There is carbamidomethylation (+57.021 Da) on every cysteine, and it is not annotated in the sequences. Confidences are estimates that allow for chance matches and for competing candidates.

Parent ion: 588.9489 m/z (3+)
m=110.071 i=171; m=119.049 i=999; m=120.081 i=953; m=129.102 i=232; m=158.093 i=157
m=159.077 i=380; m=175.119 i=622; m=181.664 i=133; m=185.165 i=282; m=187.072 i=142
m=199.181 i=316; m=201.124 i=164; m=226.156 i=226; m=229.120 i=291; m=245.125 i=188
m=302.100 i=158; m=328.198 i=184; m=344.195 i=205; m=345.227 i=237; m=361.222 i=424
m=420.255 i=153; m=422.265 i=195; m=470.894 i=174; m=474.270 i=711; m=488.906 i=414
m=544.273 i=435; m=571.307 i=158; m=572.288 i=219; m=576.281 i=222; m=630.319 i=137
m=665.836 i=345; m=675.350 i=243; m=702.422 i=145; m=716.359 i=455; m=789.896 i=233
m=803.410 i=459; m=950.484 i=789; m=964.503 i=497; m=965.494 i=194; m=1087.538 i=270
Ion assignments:
* 110.07 = imm. H
* 120.08 = imm. F
* 158.09 = y_1-NH3
* 159.08 = a_2
* 175.12 = y_1
* 187.07 = b_2
* 245.13 = y_2-NH3
* 544.27 = y_9++
* 576.28 = y_5
* 630.32 = y_11++
* 665.84 = y_12++
* 675.35 = y_6
* 716.36 = y_13++
* 789.90 = y_14++
* 803.41 = y_7
* 950.48 = y_8
* 1087.54 = y_9
Best candidate: DAFTATAHFQVNEASR [99%]
Modified residues: none; Molecular formula: C76H113N23O26; Calculated mass: 1763.8227 Da; Precursor error: +1.2 ppm; Explained intensity: 48%; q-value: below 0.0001; Protein: Hydroxylase (Rv3094c, O05773); Location: 344-359; Neutral mass: 1763.825 Da; Order not fixed by the main ion series: D1-A2, T6-A7, N12-S15

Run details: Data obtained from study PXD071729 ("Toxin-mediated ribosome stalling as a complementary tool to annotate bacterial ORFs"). Sample from Mycobacterium tuberculosis H37Rv. Enzymatic digestion was performed using trypsin. The peptides were measured on Orbitrap Eclipse.